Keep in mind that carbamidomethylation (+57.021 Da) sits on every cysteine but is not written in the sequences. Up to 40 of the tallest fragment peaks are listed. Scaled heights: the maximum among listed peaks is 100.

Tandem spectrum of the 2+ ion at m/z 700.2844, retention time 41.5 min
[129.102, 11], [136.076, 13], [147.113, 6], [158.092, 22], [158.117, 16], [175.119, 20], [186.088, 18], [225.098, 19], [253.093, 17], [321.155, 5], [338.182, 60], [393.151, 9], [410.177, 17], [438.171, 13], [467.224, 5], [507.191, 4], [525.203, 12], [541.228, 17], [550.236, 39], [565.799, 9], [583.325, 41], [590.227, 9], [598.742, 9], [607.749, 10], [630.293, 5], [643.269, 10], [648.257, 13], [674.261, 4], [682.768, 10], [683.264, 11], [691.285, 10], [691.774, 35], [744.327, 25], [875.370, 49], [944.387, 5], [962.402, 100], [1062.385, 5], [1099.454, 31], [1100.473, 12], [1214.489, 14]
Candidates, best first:
  NADHSMNYQ(deam)YR: high, 99%
Mods: deamidation on Q9 | Formula: C58H82N18O21S | Monoisotopic mass: 1398.5623 Da | Precursor error: -5.7 ppm | Explained intensity: 80% | Source protein: Interleukin enhancer-binding factor 3 (ILF3, Q12906) | Species: Homo sapiens | Precursor neutral mass: 1398.554 Da | Residues whose order the peaks leave open: none
Fragment assignments: 136.076 -> Imm-Y; 158.092 -> a2; 175.119 -> y1; 186.088 -> b2; 225.098 -> internal HS; 253.093 -> internal DH; 321.155 -> y2-NH3; 338.182 -> y2; 410.177 -> a4; 438.171 -> b4; 467.224 -> y3; 507.191 -> b5-H2O; 525.203 -> b5; 541.228 -> y8-H2O^2; 550.236 -> y8^2; 598.742 -> y9-H2O^2; 607.749 -> y9^2; 630.293 -> y4; 643.269 -> y10^2; 691.285 -> precursor-H2O^2; 691.774 -> precursor-NH3^2; 744.327 -> y5; 875.370 -> y6; 944.387 -> y7-H2O; 962.402 -> y7; 1062.385 -> b9; 1099.454 -> y8; 1214.489 -> y9

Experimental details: This sample is of Homo sapiens origin. The sample: run type: fraction series; strain: HEK293; material: cells; dose: 250 µg peptide; fraction: 06. Protease: trypsin. Frag. method: HCD.